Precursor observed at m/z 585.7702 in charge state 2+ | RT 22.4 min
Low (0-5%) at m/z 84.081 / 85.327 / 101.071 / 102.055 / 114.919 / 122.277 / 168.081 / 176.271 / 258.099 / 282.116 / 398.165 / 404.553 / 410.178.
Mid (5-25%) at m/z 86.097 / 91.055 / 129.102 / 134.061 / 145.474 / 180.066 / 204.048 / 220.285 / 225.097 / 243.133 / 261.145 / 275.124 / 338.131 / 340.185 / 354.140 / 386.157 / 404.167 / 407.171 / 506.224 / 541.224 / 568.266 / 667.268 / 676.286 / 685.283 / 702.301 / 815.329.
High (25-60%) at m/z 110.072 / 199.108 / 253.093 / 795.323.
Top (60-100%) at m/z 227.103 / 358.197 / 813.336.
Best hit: HHEHGSQPEL
Estimated confidence: firm, 99%
Mods: none; Monoisotopic mass: 1169.5214 Da; Precursor mass error: +3.8 ppm; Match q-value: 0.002; Measured neutral mass: 1169.526 Da
Peaks accounted for:
b7: 813.336
y3: 358.197
internal PE: 227.103
imm H: 110.072
internal PE-28: 199.108
b7-18: 795.323
b2: 275.124
y2-18: 243.133
b3-18: 386.157
b7^2: 407.171
imm L/I: 86.097
b6-18: 667.268
y2: 261.145
b4: 541.224
y3-18: 340.185
b3: 404.167
b6: 685.283
b7-18^2: 398.165
internal HGSQ: 410.178
internal HGS: 282.116
imm Q: 101.071
imm E: 102.055

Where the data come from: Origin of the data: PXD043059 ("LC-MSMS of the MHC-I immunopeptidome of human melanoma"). The origin of the sample is Homo sapiens. Sample details: extract: MHC class I immunoprecipitated peptides. No protease was used to prepare these peptides. Measurements were performed with orbitrap as the instrument.